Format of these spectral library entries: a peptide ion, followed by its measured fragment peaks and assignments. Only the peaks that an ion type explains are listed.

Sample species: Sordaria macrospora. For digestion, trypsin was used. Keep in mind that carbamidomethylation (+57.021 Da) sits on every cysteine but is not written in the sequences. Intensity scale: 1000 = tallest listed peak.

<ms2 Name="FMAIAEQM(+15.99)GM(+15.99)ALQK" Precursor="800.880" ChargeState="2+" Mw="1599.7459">
<moz>120.081 129.102 130.086 147.113 251.121 258.146 275.171 279.116 350.153 385.209 388.257 459.294 663.346 746.388 874.446 938.442 1003.481 1067.495 1074.521 1138.521 1187.608</moz>
<int>128 203 66 160 512 85 84 797 1000 70 86 106 216 88 62 81 169 201 352 250 120</int>
<annotation>"Imm-F" "y(1)-H2O" "y(1)-NH3" "y(1)" "a(2)" "y(2)-NH3" "y(2)" "b(2)" "b(3)" "internal AIAE" "y(3)" "y(4)" "y(6)" "y(7)-CH4SO" "y(8)-CH4SO" "y(8)" "y(9)-CH4SO" "y(9)" "y(10)-CH4SO" "y(10)" "y(11)-CH4SO"</annotation>
</ms2>
Estimated probability: 99%

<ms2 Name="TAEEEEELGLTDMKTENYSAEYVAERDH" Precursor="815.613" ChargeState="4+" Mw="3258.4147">
<moz>231.097 241.082 259.093 302.134 370.124 388.135 427.205 431.176 556.248 627.286 726.352 889.415 1018.458 1089.491 1176.527 1683.714 1811.806 2158.933 2254.995 2312.000 2329.041 2425.101 2442.120</moz>
<int>194 505 561 265 311 274 124 111 208 1000 644 744 438 464 407 86 107 648 84 173 429 104 482</int>
<annotation>"internal TE" "internal EE-H2O" "internal EE" "b(3)" "internal EEE-H2O" "internal EEE" "y(3)" "b(4)" "y(4)" "y(5)" "y(6)" "y(7)" "y(8)" "y(9)" "y(10)" "y(14)" "y(15)" "y(18)" "y(19)-NH3" "y(20)-NH3" "y(20)" "y(21)-NH3" "y(21)"</annotation>
</ms2>
Estimated probability: 98%

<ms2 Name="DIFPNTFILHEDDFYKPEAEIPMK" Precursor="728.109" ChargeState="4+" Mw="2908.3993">
<moz>212.103 227.102 229.119 278.153 292.165 295.139 298.140 313.150 375.206 427.182 460.219 488.290 540.267 573.303 634.307 634.563 688.365 692.335 817.410 914.465 981.459 1042.544 1111.543 1352.672 1711.783 1848.852 2074.992 2323.100 2517.224 2534.223</moz>
<int>148 61 411 77 61 50 57 95 732 166 97 152 122 41 43 90 66 54 64 1000 69 71 32 76 135 219 161 72 101 429</int>
<annotation>"internal PN" "internal PE" "b(2)" "y(2)" "internal YK" "internal PNT-H2O" "internal PEA" "internal PNT" "y(3)" "internal PEAE" "internal FPNT" "y(4)" "internal PEAEI" "internal PNTFI" "y(21) 4+" "y(21) 4+ isotope" "y(6)" "y(17) 3+" "y(7)" "y(8)" "y(16) 2+" "y(9)" "b(18) 2+" "y(11)" "y(14)" "y(15)" "y(17)" "y(19)" "b(21)-H2O" "y(21)"</annotation>
</ms2>
Estimated probability: 99%

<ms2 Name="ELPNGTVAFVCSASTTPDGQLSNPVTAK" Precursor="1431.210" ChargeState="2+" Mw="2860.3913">
<moz>212.103 269.125 319.198 370.171 469.239 515.319 540.277 594.289 629.362 693.357 694.346 711.368 716.394 764.394 765.383 782.405 829.479 911.458 929.468 1010.526 1014.555 1028.546 1226.635 1301.614 1310.645 1327.684 1428.718 1515.758 1586.799 1673.828 1816.851 1833.857 1932.910 2079.991 2151.029 2250.081</moz>
<int>83 84 158 88 88 456 128 59 145 97 73 58 235 125 85 95 149 102 134 111 381 78 1000 41 207 307 115 385 188 249 61 452 270 325 270 50</int>
<annotation>"internal PN" "internal PNG" "y(3)" "internal PNGT" "internal PNGTV" "y(5)" "internal PNGTVA" "b(6)-H2O" "y(6)" "b(7)-H2O" "b(7)-NH3" "b(7)" "y(7)" "b(8)-H2O" "b(8)-NH3" "b(8)" "y(8)" "b(9)-H2O" "b(9)" "b(10)-H2O" "y(10)" "b(10)" "y(12)" "y(26)-NH3 2+" "y(13)-NH3" "y(13)" "y(14)" "y(15)" "y(16)" "y(17)" "y(18)-NH3" "y(18)" "y(19)" "y(20)" "y(21)" "y(22)"</annotation>
</ms2>
Estimated probability: 99%

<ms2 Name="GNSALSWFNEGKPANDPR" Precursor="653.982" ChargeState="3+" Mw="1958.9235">
<moz>155.045 172.071 175.118 241.093 242.077 244.092 254.158 255.145 259.103 272.171 274.118 312.129 313.114 330.142 391.162 429.209 669.329 715.841 759.353 815.906 854.450 966.454 1079.540 1097.534 1244.578 1517.689</moz>
<int>32 73 60 86 19 13 35 22 38 1000 29 52 52 14 16 12 197 17 53 17 60 149 139 42 28 40</int>
<annotation>"b(2)-NH3" "b(2)" "y(1)" "b(3)-H2O" "b(3)-NH3" "internal NE" "y(2)-H2O" "y(2)-NH3" "b(3)" "y(2)" "internal SW" "b(4)-H2O" "b(4)-NH3" "b(4)" "internal FNE" "internal NEGK" "y(6)" "y(12) 2+" "y(13) 2+" "y(14) 2+" "y(8)" "y(9)-NH3" "y(10)-H2O" "y(10)" "y(11)" "y(13)"</annotation>
</ms2>
Estimated probability: 99%